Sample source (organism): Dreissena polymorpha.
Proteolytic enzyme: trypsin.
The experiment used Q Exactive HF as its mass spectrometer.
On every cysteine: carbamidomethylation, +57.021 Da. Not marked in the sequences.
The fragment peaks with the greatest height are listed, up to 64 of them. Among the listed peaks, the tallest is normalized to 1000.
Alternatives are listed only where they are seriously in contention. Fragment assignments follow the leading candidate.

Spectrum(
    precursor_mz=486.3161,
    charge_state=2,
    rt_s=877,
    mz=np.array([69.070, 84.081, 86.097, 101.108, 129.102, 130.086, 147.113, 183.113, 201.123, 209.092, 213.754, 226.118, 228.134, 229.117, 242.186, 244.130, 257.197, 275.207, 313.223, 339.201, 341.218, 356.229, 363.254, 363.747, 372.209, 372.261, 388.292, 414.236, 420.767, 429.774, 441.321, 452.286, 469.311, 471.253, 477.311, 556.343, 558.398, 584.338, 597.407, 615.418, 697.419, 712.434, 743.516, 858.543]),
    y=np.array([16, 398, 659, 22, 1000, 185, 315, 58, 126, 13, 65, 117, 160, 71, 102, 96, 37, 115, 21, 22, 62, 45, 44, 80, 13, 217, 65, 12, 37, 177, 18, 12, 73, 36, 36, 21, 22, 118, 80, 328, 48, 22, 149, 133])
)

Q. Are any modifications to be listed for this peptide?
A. No modification to report.

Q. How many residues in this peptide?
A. The peptide has 9 residues.

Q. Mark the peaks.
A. 147.113 y1 +K, 275.207 y2 +K, 388.292 y3 +L, 558.398 y5 +AV, 615.418 y6 +G, 743.516 y7 +K, 372.261 y7++, 858.543 y8 +D, 429.774 y8++, 229.117 b2 +ID, 414.236 b4 +KG, 584.338 b6 +AV, 697.419 b7 +L, 129.102 y1-H2O, 130.086 y1-NH3, 257.197 y2-H2O, 363.747 y7-NH3++, 420.767 y8-H2O++, 339.201 b3-H2O, 201.123 a2, 556.343 a6, 477.311 p-H2O++, 228.134 internal-GAV, 242.186 internal-LK, 244.130 internal-DK, 341.218 internal-GAVL, 356.229 internal-KGAV, 84.081 imm(K-NH3), 86.097 imm(L/I), 101.108 imm(K)

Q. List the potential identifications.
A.
1. IDKGAVLKK | high

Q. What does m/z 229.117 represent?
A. The peak at m/z 229.117 comes from b2, that is, the first 2 residues (ID), charge 1+.